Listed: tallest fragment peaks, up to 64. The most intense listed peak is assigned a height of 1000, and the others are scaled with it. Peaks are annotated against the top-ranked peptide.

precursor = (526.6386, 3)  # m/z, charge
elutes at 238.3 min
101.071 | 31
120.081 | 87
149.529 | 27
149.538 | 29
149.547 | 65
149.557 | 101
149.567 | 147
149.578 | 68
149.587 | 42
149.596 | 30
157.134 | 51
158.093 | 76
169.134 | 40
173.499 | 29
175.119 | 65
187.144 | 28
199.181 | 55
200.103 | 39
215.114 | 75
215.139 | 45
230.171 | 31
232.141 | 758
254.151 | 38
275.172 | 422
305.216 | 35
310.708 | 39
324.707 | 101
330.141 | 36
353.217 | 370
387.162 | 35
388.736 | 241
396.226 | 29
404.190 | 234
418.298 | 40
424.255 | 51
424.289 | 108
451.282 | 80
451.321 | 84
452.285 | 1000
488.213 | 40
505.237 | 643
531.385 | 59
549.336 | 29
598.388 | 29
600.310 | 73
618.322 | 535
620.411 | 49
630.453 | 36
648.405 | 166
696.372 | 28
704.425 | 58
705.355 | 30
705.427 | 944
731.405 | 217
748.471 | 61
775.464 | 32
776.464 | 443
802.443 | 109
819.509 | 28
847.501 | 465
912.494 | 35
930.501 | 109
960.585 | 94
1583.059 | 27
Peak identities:
* 175.119 = y(1)
* 232.141 = y(2)
* 404.190 = y(4)
* 505.237 = y(5)
* 618.322 = y(6)
* 731.405 = y(7)
* 802.443 = y(8)
* 930.501 = y(10)
* 452.285 = b(1)
* 549.336 = b(2)
* 648.405 = b(3)
* 705.427 = b(4)
* 776.464 = b(5)
* 847.501 = b(6)
* 960.585 = b(7)
* 158.093 = y(1)-NH3
* 215.114 = y(2)-NH3
* 330.141 = y(3)-NH3
* 387.162 = y(4)-NH3
* 488.213 = y(5)-NH3
* 600.310 = y(6)-H2O
* 912.494 = y(10)-H2O
* 424.289 = a(1)
* 620.411 = a(3)
* 748.471 = a(5)
* 819.509 = a(6)
* 187.144 = int(LT-CO)
* 200.103 = int(GAA)
* 215.139 = int(LT)
* 254.151 = int(PVG)
* 396.226 = int(PVGAA)
* 120.081 = imm. F
* 305.216 = tag ion
Possible peptides: {"[TMTpro]-FPVGAALLTGDGR": "almost certain"}
Monoisotopic mass: 1576.8898 Da
Precursor error: +2.7 ppm
Intensity explained: 73%
Backbone bonds with an ion: 11 of 12
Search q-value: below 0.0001
Protein match: Cytidine deaminase (Cda, P56389)
Location: 36-48
Organism: Mus musculus
Precursor neutral mass: 1576.894 Da

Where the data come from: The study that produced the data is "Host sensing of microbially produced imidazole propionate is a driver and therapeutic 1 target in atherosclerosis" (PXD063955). The origin of the sample is Mus musculus. The proteins were cleaved with trypsin. MS instrument: Orbitrap Fusion | fragmentation: HCD.